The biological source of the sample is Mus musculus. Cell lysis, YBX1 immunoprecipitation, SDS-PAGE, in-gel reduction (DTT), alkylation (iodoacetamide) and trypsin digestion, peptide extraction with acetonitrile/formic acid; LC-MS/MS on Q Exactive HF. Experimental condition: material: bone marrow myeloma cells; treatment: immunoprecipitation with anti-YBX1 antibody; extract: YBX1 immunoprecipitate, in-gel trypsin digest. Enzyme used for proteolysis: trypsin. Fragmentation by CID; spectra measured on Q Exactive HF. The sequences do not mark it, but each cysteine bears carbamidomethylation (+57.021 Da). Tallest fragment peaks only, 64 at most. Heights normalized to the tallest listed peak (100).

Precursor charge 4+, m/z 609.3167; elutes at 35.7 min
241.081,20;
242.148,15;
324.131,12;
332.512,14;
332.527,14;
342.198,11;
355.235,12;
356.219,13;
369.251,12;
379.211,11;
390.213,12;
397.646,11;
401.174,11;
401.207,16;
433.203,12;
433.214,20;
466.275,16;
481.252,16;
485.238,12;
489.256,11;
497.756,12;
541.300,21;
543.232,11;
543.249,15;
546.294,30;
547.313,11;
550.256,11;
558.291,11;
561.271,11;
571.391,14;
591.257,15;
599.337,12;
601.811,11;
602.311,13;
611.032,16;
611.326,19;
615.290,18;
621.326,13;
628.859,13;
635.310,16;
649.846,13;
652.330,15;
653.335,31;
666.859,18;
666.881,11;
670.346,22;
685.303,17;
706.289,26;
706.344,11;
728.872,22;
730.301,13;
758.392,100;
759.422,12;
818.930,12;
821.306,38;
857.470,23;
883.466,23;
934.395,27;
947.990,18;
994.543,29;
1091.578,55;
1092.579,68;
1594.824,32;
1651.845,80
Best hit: QLLEGEIGDFLQPHVFHAVER
P(correct): 99%
Molecular formula: C111H168N30O32
Calculated mass: 2433.2441 Da
Error: -2.6 ppm
Intensity explained: 46%
Backbone bonds with an ion: 12 of 20
Precursor neutral mass: 2433.238 Da
Order not fixed by the main ion series: Q1-L2, E4-G5, D9-F10, L11-Q12, H17-R21
Fragment ions:
y6+ 758.392
y14+ 1651.845
y9+ iso1 1092.579
y9+ 1091.578
y13+ 1594.824
y9++ 546.294
y7+ 857.470
b6+ 670.346
b5+ 541.300
y5+ 611.326
y11++ 666.859
b4-H2O+ 466.275
b2+ 242.148
b6-H2O+ 652.330
int LLE 356.219
y10-NH3++ iso1 602.311
b3+ 355.235
y8++ 497.756
y8-NH3++ 489.256
y10-NH3++ 601.811